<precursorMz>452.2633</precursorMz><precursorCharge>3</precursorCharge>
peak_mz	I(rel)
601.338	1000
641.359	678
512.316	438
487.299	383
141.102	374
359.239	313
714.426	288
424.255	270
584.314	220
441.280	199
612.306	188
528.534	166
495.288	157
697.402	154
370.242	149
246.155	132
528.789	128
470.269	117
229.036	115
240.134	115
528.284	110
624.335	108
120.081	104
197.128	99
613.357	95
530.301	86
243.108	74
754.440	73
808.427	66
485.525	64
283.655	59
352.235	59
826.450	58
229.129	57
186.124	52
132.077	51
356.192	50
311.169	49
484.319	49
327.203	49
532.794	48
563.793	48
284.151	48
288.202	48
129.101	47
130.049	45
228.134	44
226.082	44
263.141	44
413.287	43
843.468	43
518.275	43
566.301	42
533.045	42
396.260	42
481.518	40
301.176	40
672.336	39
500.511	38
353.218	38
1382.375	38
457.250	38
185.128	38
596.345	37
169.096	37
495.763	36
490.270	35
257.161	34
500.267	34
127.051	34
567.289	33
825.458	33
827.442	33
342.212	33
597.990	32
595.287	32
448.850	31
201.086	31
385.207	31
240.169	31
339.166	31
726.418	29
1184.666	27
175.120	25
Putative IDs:
1. [+57.0215]-KALAAELNQLRA: moderate, 80%
2. K[+57.0215]ALAAELNQLRA: very low, 5%
The fragments leave the site open.
Source protein: Glial fibrillary acidic protein (GFAP, P14136)
Location: 95-106
Taxon: Homo sapiens
Explained peaks, assuming the first:
- 120.081: b(2)-H2O²⁺
- 185.128: int(AL)
- 186.124: b(1)
- 201.086: int(AE)
- 228.134: int(LN)
- 229.129: y(2)-NH3
- 240.134: b(2)-NH3
- 243.108: int(NQ)
- 246.155: y(2)
- 257.161: b(2)
- 301.176: y(5)²⁺
- 327.203: int(ALAA)
- 342.212: y(3)-NH3
- 352.235: b(3)-H2O
- 353.218: b(3)-NH3
- 356.192: int(LNQ)
- 359.239: y(3)
- 370.242: b(3)
- 385.207: int(LAAE)
- 413.287: a(4)
- 424.255: b(4)-NH3
- 441.280: b(4)
- 470.269: y(4)-NH3
- 484.319: a(5)
- 487.299: y(4)
- 490.270: b(9)-NH3²⁺
- 495.288: b(5)-NH3
- 512.316: b(5)
- 584.314: y(5)-NH3
- 601.338: y(5)
- 624.335: b(6)-NH3
- 641.359: b(6)
- 697.402: y(6)-NH3
- 714.426: y(6)
- 754.440: b(7)
- 825.458: y(7)-H2O
- 826.450: y(7)-NH3
- 843.468: y(7)

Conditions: Species: Homo sapiens. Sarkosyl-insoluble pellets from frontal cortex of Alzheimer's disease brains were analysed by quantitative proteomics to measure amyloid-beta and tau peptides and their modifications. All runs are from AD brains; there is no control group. Sample details: material: frontal cortex; clinical group: Alzheimer's disease. Digestion was done with Lys-N. Instrument: Orbitrap Eclipse; fragmentation: HCD.